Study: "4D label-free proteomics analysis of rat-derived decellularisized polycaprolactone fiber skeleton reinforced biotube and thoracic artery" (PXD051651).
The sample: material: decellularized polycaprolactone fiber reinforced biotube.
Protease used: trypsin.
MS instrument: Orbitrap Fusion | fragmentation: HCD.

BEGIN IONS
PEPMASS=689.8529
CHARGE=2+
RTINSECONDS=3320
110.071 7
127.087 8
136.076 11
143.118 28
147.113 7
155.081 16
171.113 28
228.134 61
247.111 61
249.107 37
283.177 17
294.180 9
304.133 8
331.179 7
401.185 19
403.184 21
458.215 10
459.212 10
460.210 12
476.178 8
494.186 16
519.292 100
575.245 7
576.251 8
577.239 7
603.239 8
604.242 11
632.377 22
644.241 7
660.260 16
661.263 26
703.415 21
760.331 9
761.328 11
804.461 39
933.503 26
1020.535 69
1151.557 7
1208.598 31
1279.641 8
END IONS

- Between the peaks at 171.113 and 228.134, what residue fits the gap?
  A gap of 57.021 fits glycine (G), residue mass 57.021.

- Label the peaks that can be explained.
  y_1 +K 147.113
y_2 +F 294.180
y_5 +PGA 519.292
y_6 +L 632.377
y_7 +A 703.415
y_8 +T 804.461
y_9 +E 933.503
y_10 +S 1020.535
y_12 +GM 1208.598
y_13 +A 1279.641
b_2 +VA 171.113
b_3 +G 228.134
b_6 +MSE 575.245
a_2 143.118
int. PG-CO 127.087
int. PG 155.081

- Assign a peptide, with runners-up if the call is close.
  VAGMSETALPGAFK, high

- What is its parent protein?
  Myosin-9 (Myh9, Q62812), residues 624 to 637.

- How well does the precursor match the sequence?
  Computed m/z 689.8554, giving -3.6 ppm error.

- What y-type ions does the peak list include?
  y1, y2, y5, y6, y7, y8, y9, y10, y12 and y13.

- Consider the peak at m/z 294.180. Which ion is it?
  m/z 294.180, ion y_2, the last 2 residues (FK), charge 1+.